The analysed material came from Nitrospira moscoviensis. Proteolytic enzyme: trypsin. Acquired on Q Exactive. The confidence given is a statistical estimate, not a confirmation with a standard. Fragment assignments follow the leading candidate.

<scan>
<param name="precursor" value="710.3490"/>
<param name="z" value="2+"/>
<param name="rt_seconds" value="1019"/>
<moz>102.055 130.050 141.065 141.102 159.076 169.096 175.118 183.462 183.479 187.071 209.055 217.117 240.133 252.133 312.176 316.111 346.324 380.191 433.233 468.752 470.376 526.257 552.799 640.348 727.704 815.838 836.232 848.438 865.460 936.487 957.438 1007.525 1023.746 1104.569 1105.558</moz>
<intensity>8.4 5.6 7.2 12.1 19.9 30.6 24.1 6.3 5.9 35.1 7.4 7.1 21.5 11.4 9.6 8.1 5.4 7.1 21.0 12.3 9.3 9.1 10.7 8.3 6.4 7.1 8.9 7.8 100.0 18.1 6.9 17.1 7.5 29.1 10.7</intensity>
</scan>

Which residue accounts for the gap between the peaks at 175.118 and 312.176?
The match is histidine (H): gap 137.058, residue mass 137.059.

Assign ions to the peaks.
175.12 is y1 | 312.18 is y2 | 640.35 is y5 | 865.46 is y7 | 433.23 is y7²⁺ | 936.49 is y8 | 468.75 is y8²⁺ | 1007.53 is y9 | 1104.57 is y10 | 552.80 is y10²⁺ | 187.07 is b2 | 316.11 is b3 | 848.44 is y7-NH3 | 159.08 is a2 | 141.10 is internal-PA-CO | 169.10 is internal-PA | 240.13 is internal-PAA | 102.06 is E immonium

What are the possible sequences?
GEEPAAPQQTVHR [confident]

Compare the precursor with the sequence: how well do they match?
Expected m/z 710.3524; deviation -4.8 ppm.

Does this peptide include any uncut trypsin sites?
It has none.